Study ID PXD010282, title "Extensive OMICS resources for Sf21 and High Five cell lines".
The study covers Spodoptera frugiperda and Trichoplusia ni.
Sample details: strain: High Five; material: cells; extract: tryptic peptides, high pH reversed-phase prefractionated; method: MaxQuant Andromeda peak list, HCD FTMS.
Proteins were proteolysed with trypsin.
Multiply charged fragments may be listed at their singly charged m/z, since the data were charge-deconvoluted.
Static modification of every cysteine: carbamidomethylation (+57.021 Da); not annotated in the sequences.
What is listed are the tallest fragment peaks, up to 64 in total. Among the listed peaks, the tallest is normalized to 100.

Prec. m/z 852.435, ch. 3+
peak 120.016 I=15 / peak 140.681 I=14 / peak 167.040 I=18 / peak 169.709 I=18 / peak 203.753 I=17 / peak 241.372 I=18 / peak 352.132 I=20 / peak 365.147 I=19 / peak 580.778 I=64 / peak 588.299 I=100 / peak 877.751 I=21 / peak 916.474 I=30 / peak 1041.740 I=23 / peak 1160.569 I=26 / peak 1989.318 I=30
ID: VVEPSSIAAAIELDPM[Oxidation]TNLPESQK
ID confidence: low
Measured neutral mass: 2554.283 Da
Fragment annotation:
  580.778 y10²⁺
  588.299 y5
  916.474 y8
  1160.569 y10